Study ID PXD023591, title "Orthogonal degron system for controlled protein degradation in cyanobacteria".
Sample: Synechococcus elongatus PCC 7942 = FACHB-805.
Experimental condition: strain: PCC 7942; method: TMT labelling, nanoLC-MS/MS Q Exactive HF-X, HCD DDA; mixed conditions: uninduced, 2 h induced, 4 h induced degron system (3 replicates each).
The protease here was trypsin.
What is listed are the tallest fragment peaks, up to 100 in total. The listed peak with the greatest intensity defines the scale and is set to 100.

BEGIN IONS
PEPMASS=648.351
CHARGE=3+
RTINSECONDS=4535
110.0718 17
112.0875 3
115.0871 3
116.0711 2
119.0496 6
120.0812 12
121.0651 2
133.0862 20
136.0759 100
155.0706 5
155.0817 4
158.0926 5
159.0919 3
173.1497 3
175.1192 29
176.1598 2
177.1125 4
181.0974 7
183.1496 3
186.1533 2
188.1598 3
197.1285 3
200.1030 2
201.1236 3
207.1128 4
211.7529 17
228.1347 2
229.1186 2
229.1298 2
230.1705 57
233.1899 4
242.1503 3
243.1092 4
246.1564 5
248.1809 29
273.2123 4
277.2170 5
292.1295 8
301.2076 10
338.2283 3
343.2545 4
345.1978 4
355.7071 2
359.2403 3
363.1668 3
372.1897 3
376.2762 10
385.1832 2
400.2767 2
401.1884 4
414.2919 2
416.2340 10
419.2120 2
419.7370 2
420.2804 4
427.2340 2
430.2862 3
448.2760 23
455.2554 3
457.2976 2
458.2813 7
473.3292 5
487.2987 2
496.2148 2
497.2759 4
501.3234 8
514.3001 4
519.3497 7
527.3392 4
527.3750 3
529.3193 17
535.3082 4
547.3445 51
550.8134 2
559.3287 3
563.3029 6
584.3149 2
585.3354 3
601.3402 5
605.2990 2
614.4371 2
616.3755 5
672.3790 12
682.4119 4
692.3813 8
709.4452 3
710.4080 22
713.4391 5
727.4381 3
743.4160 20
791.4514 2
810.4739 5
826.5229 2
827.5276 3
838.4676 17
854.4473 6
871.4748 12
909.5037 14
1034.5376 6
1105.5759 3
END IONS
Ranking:
#1 (tmt)-AFVYQAYQAANQLAR	0.99
Modifications: a TMT 6/10/11-plex tag on the N-terminus
Elemental formula: C86[13C]4H136N23[15N]O24
Share of listed intensity explained: 59%
Bonds covered: 14 of 14
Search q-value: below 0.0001
Order not shown by the fragments: none
Annotated peaks: 175.12 y1 | 246.16 y2 | 359.24 y3 | 487.30 y4 | 601.34 y5 | 672.38 y6 | 743.42 y7 | 871.47 y8 | 1034.54 y9 | 1105.58 y10 | 301.21 b1 | 448.28 b2 | 547.34 b3 | 710.41 b4 | 838.47 b5 | 909.50 b6 | 158.09 y1-NH3 | 229.13 y2-NH3 | 584.31 y5-NH3 | 854.45 y8-NH3 | 273.21 a1 | 420.28 a2 | 519.35 a3 | 682.41 a4 | 810.47 a5 | 200.10 internal QA | 242.15 internal QL | 243.11 internal NQ | 292.13 internal YQ | 363.17 internal YQA | 385.18 internal QAAN | 112.09 imm R-NH3 | 120.08 imm F | 136.08 imm Y | 230.17 tag ion